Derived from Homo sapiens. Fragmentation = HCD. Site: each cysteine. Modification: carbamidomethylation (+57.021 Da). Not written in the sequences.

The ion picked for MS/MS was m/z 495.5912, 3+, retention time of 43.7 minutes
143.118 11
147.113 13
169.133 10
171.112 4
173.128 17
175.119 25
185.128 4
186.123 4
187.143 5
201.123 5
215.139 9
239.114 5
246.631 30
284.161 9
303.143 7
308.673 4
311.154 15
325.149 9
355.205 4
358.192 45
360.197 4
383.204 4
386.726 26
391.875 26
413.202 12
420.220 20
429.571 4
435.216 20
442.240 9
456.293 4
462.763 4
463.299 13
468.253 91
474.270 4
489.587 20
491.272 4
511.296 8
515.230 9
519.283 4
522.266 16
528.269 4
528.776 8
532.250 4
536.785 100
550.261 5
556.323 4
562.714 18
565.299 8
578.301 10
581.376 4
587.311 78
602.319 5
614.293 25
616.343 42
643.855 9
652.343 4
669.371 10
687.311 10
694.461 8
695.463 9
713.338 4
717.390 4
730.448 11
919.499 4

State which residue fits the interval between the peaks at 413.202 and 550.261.
Observed 137.059, residue mass 137.059, matched to histidine (H).

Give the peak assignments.
175.119 [y1 +R], 420.220 [y4 +SAS], 519.283 [y5 +V], 616.343 [y6 +P], 308.673 [y6 2+], 386.726 [y7 2+ +R], 468.253 [y8 2+ +Y], 536.785 [y9 2+ +H], 587.311 [y10 2+ +T], 391.875 [y10 3+], 643.855 [y11 2+ +I], 429.571 [y11 3+], 413.202 [b4], 550.261 [b5 +H], 713.338 [b6 +Y], 435.216 [b7 2+ +R], 528.269 [y9-NH3 2+], 578.301 [y10-H2O 2+], 532.250 [b5-H2O], 284.161 [a3], 522.266 [a5], 489.587 [precursor-H2O 3+], 173.128 [int SI-CO], 187.143 [int IT-CO], 201.123 [int SI], 215.139 [int IT], 239.114 [int TH]

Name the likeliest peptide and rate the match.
{"[Gln->pyro-Glu]-QSITHYRPVSASR": "confident, 99%"}